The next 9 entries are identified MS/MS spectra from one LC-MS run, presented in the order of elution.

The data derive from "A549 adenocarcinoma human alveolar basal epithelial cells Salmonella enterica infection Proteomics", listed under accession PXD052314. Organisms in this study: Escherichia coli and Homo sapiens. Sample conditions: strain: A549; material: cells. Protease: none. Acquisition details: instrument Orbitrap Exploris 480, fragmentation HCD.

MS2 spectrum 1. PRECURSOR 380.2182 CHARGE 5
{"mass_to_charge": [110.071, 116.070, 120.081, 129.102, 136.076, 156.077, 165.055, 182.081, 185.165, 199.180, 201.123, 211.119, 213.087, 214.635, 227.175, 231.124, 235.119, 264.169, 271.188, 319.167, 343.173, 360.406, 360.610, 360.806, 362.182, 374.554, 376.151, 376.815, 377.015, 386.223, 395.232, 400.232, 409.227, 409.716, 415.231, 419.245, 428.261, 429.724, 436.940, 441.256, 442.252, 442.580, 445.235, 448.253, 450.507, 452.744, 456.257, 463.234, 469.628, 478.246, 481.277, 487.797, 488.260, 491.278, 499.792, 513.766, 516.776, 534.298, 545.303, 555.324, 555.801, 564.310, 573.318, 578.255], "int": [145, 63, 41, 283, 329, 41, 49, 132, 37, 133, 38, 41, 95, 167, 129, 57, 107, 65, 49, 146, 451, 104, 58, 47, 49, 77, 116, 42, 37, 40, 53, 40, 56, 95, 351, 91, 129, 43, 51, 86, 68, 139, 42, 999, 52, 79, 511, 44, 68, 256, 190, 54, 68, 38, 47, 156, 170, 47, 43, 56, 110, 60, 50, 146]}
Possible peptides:
* ARDLVSKEGFRRARHV (fairly high, 90%)
Mods: none
Molecular formula: C81H137N31O22
Matched intensity: 39%
Protein match: Galactokinase (GALK1, P51570)
Species: Homo sapiens
Order taken from the database: A1-D3, G9-V16
Assignments: 110.07 is imm H; 120.08 is imm F; 211.12 is b2-NH3+; 343.17 is b3+; 376.82 is parent-NH3^5; 377.02 is parent-NH3^5 M+1; 419.25 is y10+++; 428.26 is a4+; 448.25 is y11+++; 456.26 is b4+; 481.28 is y12+++; 491.28 is y8-NH3++; 499.79 is y8++; 555.32 is b5+; 555.80 is y9-NH3++; 564.31 is y9++

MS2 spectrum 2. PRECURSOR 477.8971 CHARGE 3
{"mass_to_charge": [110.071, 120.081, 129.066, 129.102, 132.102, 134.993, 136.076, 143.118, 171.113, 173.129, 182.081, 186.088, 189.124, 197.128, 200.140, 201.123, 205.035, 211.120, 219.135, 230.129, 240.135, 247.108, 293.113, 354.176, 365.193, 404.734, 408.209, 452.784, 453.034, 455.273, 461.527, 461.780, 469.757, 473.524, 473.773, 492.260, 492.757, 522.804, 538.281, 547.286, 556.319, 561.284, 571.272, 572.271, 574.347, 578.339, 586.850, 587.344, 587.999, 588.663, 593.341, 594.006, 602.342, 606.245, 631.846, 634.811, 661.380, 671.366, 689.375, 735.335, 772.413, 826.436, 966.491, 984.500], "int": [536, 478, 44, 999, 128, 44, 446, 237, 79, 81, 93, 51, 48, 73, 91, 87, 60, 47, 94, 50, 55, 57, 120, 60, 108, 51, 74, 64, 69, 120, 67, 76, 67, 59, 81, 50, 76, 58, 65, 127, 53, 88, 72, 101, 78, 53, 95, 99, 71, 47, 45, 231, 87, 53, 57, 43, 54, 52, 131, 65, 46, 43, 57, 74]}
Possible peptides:
* ARLNFSHGTHEY (high, 99%)
Mods: none
Molecular formula: C63H90N20O19
Matched intensity: 39%
Protein match: Pyruvate kinase PKM (PKM, P14618)
Species: Homo sapiens
Order taken from the database: A1-N4, G8-T9
Assignments: 110.07 is imm H; 120.08 is imm F; 136.08 is imm Y; 182.08 is y1+; 211.12 is b2-NH3+; 219.14 is b4-H2O++; 293.11 is y2-H2O+; 455.27 is b4+; 492.76 is b9++; 561.28 is b10++; 574.35 is a5+; 602.34 is b5+; 606.25 is y5+; 661.38 is a6+; 671.37 is b6-H2O+; 689.38 is b6+; 826.44 is b7+; 966.49 is b9-H2O+; 984.50 is b9+

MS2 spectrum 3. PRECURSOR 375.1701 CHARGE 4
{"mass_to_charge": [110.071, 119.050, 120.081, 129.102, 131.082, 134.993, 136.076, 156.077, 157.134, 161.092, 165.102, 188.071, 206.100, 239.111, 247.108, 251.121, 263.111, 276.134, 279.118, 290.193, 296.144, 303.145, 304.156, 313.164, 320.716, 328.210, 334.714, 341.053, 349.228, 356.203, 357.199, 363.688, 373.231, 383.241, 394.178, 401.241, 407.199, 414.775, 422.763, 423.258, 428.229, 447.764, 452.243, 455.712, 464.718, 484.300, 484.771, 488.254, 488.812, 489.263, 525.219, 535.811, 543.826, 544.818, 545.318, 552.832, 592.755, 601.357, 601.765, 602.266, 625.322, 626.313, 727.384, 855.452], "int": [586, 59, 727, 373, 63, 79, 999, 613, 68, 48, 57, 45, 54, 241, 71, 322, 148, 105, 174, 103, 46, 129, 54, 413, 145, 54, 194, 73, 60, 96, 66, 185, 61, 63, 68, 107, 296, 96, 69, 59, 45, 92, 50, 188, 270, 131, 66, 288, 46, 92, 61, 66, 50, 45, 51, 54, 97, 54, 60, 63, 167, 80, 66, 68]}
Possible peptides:
* MFQYDSTHGKFH (high, 99%)
Mods: none
Molecular formula: C68H92N18O19S
Matched intensity: 56%
Protein match: Glyceraldehyde-3-phosphate dehydrogenase (GAPDH, P04406)
Species: Homo sapiens
Order taken from the database: M1-F2, Q3-Y4, H8-K10
Assignments: 110.07 is imm H; 120.08 is imm F; 136.08 is imm Y; 156.08 is y1+; 251.12 is a2+; 276.13 is internal FQ; 279.12 is b2+; 303.15 is y2+; 313.16 is y5++; 363.69 is y6++; 407.20 is y7++; 455.71 is y8-H2O++; 464.72 is y8++; 601.77 is y10-NH3++; 602.27 is y10-NH3++ M+1; 625.32 is y5+

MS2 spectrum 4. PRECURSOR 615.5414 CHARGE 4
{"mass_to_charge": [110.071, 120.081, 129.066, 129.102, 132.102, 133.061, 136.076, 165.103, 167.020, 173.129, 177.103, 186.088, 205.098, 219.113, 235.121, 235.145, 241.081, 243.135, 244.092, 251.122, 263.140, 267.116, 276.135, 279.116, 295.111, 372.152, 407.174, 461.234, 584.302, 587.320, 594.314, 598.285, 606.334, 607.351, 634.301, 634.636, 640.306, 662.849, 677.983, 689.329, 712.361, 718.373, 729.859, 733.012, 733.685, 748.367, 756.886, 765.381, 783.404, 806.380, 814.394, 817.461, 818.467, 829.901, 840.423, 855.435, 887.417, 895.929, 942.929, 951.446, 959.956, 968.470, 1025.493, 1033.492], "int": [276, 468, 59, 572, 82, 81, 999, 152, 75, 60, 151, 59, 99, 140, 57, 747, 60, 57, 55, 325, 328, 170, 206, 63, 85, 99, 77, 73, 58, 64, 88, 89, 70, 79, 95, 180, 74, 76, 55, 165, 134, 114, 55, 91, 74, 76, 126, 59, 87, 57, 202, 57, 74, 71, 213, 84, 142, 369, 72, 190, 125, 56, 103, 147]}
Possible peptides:
* VYMFQYDSTHGKFHGTVKAEN (high, 99%)
Mods: none
Molecular formula: C111H159N29O33S
Matched intensity: 63%
Protein match: Glyceraldehyde-3-phosphate dehydrogenase (GAPDH, P04406)
Species: Homo sapiens
Order taken from the database: V1-Y2, S8-T9, G11-F13, G15-V17, K18-E20
Assignments: 110.07 is imm H; 120.08 is imm F; 133.06 is y1+; 136.08 is imm Y; 235.15 is a2+; 244.09 is y2-H2O+; 251.12 is internal MF-CO; 263.14 is b2+; 267.12 is internal YM-CO; 276.14 is internal FQ; 279.12 is internal MF; 295.11 is internal YM; 407.17 is internal MFQ; 461.23 is y4+; 594.31 is y11++; 640.31 is y17+++; 662.85 is y12++; 689.33 is y18+++; 718.37 is y7+; 733.01 is y19+++; 748.37 is y14-NH3++; 756.89 is y14++; 814.39 is y15++; 855.44 is y8+; 887.42 is y16-NH3++; 895.93 is y16++; 951.45 is y17-NH3++; 959.96 is y17++; 1033.49 is y18++

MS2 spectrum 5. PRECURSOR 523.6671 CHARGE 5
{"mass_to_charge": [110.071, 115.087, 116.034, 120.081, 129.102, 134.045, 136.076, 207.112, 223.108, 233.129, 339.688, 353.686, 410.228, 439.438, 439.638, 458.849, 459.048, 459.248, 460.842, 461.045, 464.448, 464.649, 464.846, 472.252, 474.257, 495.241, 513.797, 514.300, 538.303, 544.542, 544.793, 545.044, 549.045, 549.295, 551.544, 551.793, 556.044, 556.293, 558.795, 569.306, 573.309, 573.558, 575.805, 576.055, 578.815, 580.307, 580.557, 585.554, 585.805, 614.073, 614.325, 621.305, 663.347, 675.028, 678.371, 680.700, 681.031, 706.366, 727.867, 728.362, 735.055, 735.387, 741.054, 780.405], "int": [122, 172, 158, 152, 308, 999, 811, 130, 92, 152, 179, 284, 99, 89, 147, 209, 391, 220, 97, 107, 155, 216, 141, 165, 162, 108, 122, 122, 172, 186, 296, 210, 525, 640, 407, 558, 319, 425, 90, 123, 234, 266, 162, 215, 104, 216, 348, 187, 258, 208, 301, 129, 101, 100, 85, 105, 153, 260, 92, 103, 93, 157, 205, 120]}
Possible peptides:
* ERSVPHLQKVFDRYKSYSPYD (fairly high, 90%)
Mods: none
Molecular formula: C119H176N32O35
Matched intensity: 27%
Order taken from the database: E1-V4, V10-S18, P19-Y20
Assignments: 110.07 is imm H; 116.03 is y1-H2O+; 120.08 is imm F; 134.05 is y1+; 136.08 is imm Y; 353.69 is b6++; 410.23 is b7++; 472.25 is b4+; 474.26 is b8++; 538.30 is b9++; 569.31 is b5+; 678.37 is a6+; 706.37 is b6+; 741.05 is b18+++

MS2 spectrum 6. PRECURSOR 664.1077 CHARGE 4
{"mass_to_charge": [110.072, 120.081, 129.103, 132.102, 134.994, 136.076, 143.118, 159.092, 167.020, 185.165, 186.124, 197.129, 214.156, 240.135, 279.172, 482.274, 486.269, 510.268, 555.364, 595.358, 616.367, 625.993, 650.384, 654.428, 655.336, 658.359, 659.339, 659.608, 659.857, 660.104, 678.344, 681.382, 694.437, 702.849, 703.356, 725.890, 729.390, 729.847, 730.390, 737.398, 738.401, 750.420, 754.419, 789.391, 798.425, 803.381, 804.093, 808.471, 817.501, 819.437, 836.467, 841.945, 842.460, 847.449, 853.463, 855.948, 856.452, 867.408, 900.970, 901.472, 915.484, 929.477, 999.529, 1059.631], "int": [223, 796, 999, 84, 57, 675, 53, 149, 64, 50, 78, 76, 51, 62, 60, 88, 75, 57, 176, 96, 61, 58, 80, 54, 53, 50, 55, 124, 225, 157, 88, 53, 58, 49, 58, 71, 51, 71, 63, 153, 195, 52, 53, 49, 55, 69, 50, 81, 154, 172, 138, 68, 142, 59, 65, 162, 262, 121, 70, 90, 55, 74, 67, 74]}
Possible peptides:
* QLERINVYYNEATGGKYVPRAVL (fairly high, 90%)
Mods: none
Molecular formula: C120H189N33O35
Matched intensity: 37%
Protein match: Tubulin beta-4B chain (TUBB4B, P68371)
Species: Homo sapiens
Order taken from the database: L2-N6, Y9-E11, A12-T13, G14-K16, P19-V22
Assignments: 132.10 is y1+; 136.08 is imm Y; 214.16 is a2+; 510.27 is b4-NH3+; 555.36 is y5+; 616.37 is y12++; 654.43 is y6+; 659.61 is parent-H2O++++; 659.86 is parent-NH3++++; 660.10 is parent-NH3++++ M+1; 702.85 is b11-H2O++; 703.36 is b11-H2O++ M+1; 729.39 is y14-NH3++; 737.40 is b6-NH3+; 754.42 is b6+; 789.39 is b13-NH3++; 817.50 is y7+; 819.44 is y15++; 836.47 is b7-NH3+; 842.46 is y22+++; 900.97 is y16++; 901.47 is y16++ M+1; 999.53 is b8-NH3+; 1059.63 is y10+

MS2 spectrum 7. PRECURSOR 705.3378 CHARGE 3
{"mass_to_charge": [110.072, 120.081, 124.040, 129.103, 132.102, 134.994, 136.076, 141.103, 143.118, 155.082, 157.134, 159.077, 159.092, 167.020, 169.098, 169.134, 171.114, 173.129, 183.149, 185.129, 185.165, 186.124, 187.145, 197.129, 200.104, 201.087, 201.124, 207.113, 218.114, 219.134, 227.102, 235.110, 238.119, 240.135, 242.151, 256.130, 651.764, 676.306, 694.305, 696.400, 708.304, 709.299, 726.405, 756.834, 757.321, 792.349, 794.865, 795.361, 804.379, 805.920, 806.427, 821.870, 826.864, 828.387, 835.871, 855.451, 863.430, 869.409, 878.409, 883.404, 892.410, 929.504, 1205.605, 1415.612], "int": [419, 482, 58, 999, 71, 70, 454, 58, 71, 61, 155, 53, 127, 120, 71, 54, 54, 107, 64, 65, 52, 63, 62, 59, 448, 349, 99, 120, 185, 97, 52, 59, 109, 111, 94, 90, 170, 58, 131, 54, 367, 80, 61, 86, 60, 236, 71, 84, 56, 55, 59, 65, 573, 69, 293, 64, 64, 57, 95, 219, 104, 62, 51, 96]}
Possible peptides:
* SFYDGYRHEM[Oxidation]LPASLIQA (fairly high, 90%)
Mods: oxidation on M10
Molecular formula: C95H140N24O29S
Matched intensity: 59%
Protein match: 6-phosphogluconate dehydrogenase, decarboxylating (PGD, P52209)
Species: Homo sapiens
Order taken from the database: S1-F2, Y3-M10, Q17-A18
Assignments: 110.07 is imm H; 120.08 is imm F; 136.08 is imm Y; 141.10 is internal PA-CO; 159.08 is internal AS; 169.10 is internal PA; 173.13 is internal SL-CO; 200.10 is y2-H2O+; 201.09 is y2-NH3+; 201.12 is internal SL; 207.11 is a2+; 218.11 is y2+; 235.11 is b2+; 238.12 is internal PAS-H2O; 242.15 is internal IQ; 256.13 is internal PAS; 651.76 is b10++; 708.30 is b11++; 756.83 is b12++; 792.35 is b13++; 826.86 is b14-H2O++; 835.87 is b14++; 883.40 is b15-H2O++; 892.41 is b15++; 1415.61 is b11+

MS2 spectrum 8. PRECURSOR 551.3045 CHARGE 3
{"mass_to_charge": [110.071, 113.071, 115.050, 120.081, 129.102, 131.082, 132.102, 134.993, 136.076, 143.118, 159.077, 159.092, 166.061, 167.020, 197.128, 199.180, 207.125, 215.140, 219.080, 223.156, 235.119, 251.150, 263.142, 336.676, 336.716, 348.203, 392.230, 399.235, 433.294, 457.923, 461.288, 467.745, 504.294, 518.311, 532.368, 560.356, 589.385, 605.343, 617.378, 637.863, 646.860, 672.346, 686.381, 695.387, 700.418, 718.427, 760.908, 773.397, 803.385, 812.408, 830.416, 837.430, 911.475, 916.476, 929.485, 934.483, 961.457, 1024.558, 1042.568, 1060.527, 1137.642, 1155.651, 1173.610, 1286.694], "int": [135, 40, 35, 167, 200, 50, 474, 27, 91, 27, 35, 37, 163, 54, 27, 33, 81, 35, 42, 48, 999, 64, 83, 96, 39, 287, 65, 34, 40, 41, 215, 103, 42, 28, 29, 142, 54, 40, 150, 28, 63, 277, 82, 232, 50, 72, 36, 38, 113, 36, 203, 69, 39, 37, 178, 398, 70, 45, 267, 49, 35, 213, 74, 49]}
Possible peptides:
* PHIIVGTPGRVFDML (high, 99%)
Mods: none
Molecular formula: C76H122N20O19S
Matched intensity: 64%
Protein match: Eukaryotic initiation factor 4A-I (EIF4A1, P60842)
Species: Homo sapiens
Order taken from the database: P1-H2, G9-D13
Assignments: 110.07 is imm H; 120.08 is imm F; 131.08 is internal GT-CO; 132.10 is y1+; 159.08 is internal GT; 207.13 is a2+; 223.16 is internal HI-CO; 235.12 is b2+; 251.15 is internal HI; 263.14 is y2+; 348.20 is b3+; 399.24 is b8-H2O++; 433.29 is a4+; 461.29 is b4+; 467.75 is y8++; 560.36 is b5+; 589.39 is a6+; 617.38 is b6+; 672.35 is internal PGRVFD; 686.38 is b13-H2O++; 695.39 is b13++; 700.42 is b7-H2O+; 718.43 is b7+; 760.91 is b14++; 837.43 is y7+; 916.48 is y8-H2O+; 934.48 is y8+; 1173.61 is y11-H2O+; 1286.69 is y12-H2O+

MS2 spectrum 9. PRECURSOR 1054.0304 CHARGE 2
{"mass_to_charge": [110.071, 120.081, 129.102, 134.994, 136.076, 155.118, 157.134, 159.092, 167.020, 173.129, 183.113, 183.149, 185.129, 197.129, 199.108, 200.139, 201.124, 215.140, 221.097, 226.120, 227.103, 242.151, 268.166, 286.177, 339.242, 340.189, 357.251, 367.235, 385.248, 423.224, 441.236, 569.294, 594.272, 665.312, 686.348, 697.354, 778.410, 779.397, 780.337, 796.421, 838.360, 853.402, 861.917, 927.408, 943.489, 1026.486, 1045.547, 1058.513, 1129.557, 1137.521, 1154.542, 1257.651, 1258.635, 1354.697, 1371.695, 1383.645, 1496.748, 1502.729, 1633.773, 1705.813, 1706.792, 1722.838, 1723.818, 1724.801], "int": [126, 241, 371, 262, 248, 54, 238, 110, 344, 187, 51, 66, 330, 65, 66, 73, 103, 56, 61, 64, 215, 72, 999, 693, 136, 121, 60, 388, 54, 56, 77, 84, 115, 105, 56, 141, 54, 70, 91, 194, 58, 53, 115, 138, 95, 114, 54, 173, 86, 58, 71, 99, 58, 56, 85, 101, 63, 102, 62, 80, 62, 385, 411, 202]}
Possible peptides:
* ALTVPELTQQVFDAKNMMA (high, 99%)
Mods: none
Molecular formula: C92H151N23O29S2
Matched intensity: 60%
Protein match: Tubulin beta chain (TUBB, P07437)
Species: Homo sapiens
Order taken from the database: A1-L2, P5-E6, T8-Q9, K15-M17, M18-A19
Assignments: 120.08 is imm F; 157.13 is a2+; 173.13 is internal TV-CO; 183.11 is internal TV-H2O; 185.13 is b2+; 197.13 is internal VP; 199.11 is internal PE-CO; 200.14 is internal AK; 201.12 is internal TV; 215.14 is internal LT; 221.10 is y2+; 227.10 is internal PE; 268.17 is b3-H2O+; 286.18 is b3+; 340.19 is internal PEL; 357.25 is a4+; 367.24 is b4-H2O+; 385.25 is b4+; 441.24 is internal PELT; 569.29 is internal PELTQ; 594.27 is y5+; 665.31 is y6+; 697.35 is internal PELTQQ; 780.34 is y7+; 853.40 is y15-NH3++; 861.92 is y15++; 927.41 is y8+; 1026.49 is y9+; 1137.52 is y10-NH3+; 1154.54 is y10+; 1383.65 is y12+; 1496.75 is y13+; 1705.81 is y15-NH3+; 1722.84 is y15+